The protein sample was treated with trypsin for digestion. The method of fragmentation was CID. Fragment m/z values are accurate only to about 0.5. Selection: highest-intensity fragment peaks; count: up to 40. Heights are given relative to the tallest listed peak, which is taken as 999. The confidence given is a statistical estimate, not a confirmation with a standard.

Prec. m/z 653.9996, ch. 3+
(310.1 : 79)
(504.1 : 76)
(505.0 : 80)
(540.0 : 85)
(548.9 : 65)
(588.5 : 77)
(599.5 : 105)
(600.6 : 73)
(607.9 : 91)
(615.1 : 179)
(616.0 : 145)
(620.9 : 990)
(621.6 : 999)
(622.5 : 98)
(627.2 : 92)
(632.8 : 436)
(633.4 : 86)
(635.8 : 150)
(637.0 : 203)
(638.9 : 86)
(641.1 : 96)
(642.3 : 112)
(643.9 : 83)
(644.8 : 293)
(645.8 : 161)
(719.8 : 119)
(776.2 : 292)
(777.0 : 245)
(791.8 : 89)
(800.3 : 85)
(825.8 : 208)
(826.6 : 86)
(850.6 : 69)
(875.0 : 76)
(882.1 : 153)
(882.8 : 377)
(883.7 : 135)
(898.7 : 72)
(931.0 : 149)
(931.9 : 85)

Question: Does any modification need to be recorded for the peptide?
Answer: Yes. Modification entry: oxidation on M6.

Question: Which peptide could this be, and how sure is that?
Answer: VPLVLM[+15.9949]NSFNTHDDTLK, 99%

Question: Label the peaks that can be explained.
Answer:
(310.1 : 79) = b3
(504.1 : 76) = n/a
(505.0 : 80) = n/a
(540.0 : 85) = n/a
(548.9 : 65) = n/a
(588.5 : 77) = n/a
(599.5 : 105) = n/a
(600.6 : 73) = n/a
(607.9 : 91) = b11-H2O++
(615.1 : 179) = n/a
(616.0 : 145) = n/a
(620.9 : 990) = y16+++
(621.6 : 999) = n/a
(622.5 : 98) = n/a
(627.2 : 92) = n/a
(632.8 : 436) = n/a
(633.4 : 86) = n/a
(635.8 : 150) = n/a
(637.0 : 203) = n/a
(638.9 : 86) = n/a
(641.1 : 96) = n/a
(642.3 : 112) = n/a
(643.9 : 83) = n/a
(644.8 : 293) = n/a
(645.8 : 161) = n/a
(719.8 : 119) = y12++
(776.2 : 292) = n/a
(777.0 : 245) = n/a
(791.8 : 89) = n/a
(800.3 : 85) = b14++
(825.8 : 208) = y14++
(826.6 : 86) = n/a
(850.6 : 69) = n/a
(875.0 : 76) = n/a
(882.1 : 153) = n/a
(882.8 : 377) = y15++
(883.7 : 135) = n/a
(898.7 : 72) = b16-H2O++
(931.0 : 149) = y16++
(931.9 : 85) = n/a

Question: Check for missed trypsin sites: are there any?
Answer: No site was missed.

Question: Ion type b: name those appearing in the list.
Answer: b3 and b14.